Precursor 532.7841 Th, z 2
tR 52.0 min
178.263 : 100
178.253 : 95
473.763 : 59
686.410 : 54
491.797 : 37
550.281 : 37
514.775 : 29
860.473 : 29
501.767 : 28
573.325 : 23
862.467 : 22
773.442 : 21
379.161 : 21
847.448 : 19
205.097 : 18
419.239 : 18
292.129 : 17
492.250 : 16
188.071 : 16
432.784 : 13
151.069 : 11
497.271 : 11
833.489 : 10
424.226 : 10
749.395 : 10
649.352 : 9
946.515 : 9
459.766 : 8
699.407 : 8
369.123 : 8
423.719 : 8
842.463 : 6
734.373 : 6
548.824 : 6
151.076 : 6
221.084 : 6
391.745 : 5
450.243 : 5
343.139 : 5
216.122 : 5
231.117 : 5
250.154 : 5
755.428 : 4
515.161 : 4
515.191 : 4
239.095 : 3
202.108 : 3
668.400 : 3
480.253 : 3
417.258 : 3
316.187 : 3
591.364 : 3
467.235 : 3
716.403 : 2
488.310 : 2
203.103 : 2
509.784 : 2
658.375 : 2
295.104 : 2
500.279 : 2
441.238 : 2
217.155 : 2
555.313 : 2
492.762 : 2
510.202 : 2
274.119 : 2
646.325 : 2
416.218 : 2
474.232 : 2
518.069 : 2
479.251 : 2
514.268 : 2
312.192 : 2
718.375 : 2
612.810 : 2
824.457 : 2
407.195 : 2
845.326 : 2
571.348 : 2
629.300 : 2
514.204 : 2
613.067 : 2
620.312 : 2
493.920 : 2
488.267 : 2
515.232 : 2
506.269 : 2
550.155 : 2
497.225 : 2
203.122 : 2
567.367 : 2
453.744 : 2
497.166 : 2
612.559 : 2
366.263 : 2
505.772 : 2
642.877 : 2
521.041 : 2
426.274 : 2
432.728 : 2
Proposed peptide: TTKELLSSW (confidence 99%)
PTMs: none; Elemental formula: C48H77N11O16; Theoretical neutral mass: 1063.5550 Da; Error: -1.2 ppm; Intensity explained: 26%; Taxon: Homo sapiens; Observed mass: 1063.554 Da; Order not shown by the fragments: E4-L5
Assigned peaks:
  205.097 y1+
  292.129 y2+
  379.161 y3+
  492.250 y4+
  734.373 y6+
  862.467 y7+
  203.103 b2+
  573.325 b5+
  686.410 b6+
  773.442 b7+
  860.473 b8+
  274.119 y2-H2O+
  474.232 y4-H2O+
  555.313 b5-H2O+
  668.400 b6-H2O+
  755.428 b7-H2O+
  842.463 b8-H2O+

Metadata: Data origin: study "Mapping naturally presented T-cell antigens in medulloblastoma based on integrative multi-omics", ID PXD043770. Species sampled: Homo sapiens. Recorded for this sample: material: brain tumor tissue; clinical group: medulloblastoma; extract: HLA class I immunoprecipitation (W6/32). Prep note: protease digestion skipped. Mass spectrometer Orbitrap Fusion Lumos, fragmentation CID.